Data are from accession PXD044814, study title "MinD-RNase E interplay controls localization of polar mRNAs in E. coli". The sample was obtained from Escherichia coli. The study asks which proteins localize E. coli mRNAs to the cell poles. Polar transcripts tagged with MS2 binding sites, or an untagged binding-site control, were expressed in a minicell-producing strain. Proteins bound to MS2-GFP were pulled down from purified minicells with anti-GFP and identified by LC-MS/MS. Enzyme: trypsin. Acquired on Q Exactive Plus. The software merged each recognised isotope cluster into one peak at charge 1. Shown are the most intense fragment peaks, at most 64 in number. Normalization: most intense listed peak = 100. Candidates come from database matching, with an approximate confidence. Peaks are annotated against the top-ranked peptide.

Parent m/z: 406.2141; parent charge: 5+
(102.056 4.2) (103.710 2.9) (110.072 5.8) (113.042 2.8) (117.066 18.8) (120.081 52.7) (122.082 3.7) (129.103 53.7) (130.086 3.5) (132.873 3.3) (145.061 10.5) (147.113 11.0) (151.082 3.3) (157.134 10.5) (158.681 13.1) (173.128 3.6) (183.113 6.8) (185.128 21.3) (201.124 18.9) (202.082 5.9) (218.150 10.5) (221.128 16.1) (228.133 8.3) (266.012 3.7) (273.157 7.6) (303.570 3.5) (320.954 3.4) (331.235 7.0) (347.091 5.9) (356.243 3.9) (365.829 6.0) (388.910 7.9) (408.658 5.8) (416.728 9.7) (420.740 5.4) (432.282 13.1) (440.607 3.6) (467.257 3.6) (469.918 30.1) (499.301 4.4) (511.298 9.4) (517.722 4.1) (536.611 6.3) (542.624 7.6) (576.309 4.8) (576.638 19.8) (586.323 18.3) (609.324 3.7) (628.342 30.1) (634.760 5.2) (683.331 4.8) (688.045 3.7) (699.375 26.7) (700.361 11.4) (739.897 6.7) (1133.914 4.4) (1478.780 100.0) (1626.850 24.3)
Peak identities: 147.11 (y1), 420.74 (y7^2), 469.92 (y12^3), 1478.78 (y13), 739.90 (y13^2), 542.62 (y14^3), 576.31 (y15^3), 609.32 (y16^3), 628.34 (y17^3), 145.06 (b2), 202.08 (b3), 129.10 (y1-H2O), 130.09 (y1-NH3), 117.07 (a2), 173.13 (internal-VT-CO), 183.11 (internal-VT-H2O), 201.12 (internal-VT), 110.07 (Imm-H), 120.08 (Imm-F)
Best match: SGGVTFAARPQDHSQKVNK (prob. 90%)
Molecular formula: C86H139N29O28
Calculated monoisotopic mass: 2026.0344 Da
Precursor error: -0.2 ppm
Explained intensity: 54%
Bond coverage: 8 of 18
Measured neutral mass: 2026.034 Da
Residues whose order the peaks leave open: S1-G2, A8-D12, H13-N18